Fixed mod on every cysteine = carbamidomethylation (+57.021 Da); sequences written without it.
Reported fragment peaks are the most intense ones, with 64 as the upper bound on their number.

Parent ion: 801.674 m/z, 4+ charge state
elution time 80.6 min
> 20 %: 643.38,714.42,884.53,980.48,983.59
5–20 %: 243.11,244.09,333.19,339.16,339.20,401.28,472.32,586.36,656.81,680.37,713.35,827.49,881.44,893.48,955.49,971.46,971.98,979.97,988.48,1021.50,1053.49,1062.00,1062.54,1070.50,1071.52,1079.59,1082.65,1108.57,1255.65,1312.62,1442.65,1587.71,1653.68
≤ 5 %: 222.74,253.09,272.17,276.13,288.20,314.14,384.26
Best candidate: VPLQQNFQDNQFQGKWYVVGLAGNAILR - 0.99
Modified residues: none
Monoisotopic mass: 3202.6676 Da
Precursor neutral mass: 3202.667 Da
Residues the ladder does not order: V1-N6, F7-Q8, N10-Q11, F12-W16, L27-R28
Assigned peaks: 243.11 (internal QN) | 244.09 (internal QD) | 276.13 (internal FQ) | 288.20 (y2) | 314.14 (internal AGNA) | 339.20 (internal PLQ) | 384.26 (y3-NH3) | 401.28 (y3) | 472.32 (y4) | 586.36 (y5) | 643.38 (y6) | 680.37 (b6) | 714.42 (y7) | 827.49 (y8) | 884.53 (y9) | 955.49 (b8) | 971.46 (b16-NH3²⁺) | 979.97 (b16²⁺) | 983.59 (y10) | 1053.49 (b9-NH3) | 1070.50 (b9) | 1082.65 (y11) | 1312.62 (b11) | 1442.65 (b12-NH3)

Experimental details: Source organism: Homo sapiens. Sample details: material: urine; method: MStern blot, Q Exactive, 75 min gradient, DDA. Digestion of the proteins employed trypsin. The technique used to fragment the peptides was HCD.